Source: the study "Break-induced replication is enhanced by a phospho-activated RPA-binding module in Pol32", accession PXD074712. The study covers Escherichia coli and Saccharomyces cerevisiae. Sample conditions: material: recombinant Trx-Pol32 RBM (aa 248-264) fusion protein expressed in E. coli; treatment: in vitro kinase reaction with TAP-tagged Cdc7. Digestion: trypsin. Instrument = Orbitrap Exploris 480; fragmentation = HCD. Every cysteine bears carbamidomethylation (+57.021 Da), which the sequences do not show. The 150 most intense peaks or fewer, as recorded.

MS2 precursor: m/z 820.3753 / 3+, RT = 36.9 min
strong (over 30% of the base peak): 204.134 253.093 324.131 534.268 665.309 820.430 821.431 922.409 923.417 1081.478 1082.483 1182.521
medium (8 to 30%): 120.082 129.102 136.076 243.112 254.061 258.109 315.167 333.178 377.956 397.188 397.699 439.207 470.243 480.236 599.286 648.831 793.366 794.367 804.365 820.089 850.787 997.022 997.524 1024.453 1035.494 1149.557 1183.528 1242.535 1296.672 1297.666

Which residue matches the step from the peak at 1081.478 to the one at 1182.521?
Observed difference: 101.043. Matching residue: threonine (T). Residue mass: 101.048.

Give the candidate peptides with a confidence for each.
DHAPLMQEINQTGGYNDEIEGK
Chance of being right: 99%
Competing matches: nothing close

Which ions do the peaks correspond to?
- 129.10: y1-H2O
- 136.08: imm(Y)
- 204.13: y2
- 253.09: b2
- 258.11: int QE
- 315.17: y3-H2O
- 324.13: b3
- 333.18: y3
- 397.19: b7++
- 470.24: int PLMQ
- 534.27: b5
- 599.29: int PLMQE
- 665.31: b6
- 793.37: b7
- 794.37: b7 13C
- 804.37: y7
- 922.41: b8
- 923.42: b8 13C
- 1024.45: y9
- 1035.49: b9
- 1081.48: y10
- 1082.48: y10 13C
- 1182.52: y11
- 1183.53: y11 13C

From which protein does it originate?
ATP synthase subunit alpha (atpA, P0ABB2, Escherichia coli), residues 478 to 499.

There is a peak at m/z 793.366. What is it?
The identity of the m/z 793.366 peak is b7: the first 7 residues (DHAPLMQ), charge 1+.

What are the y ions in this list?
y2, y3, y7, y9, y10 and y11.

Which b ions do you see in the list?
b2, b3, b5, b6, b7, b8 and b9.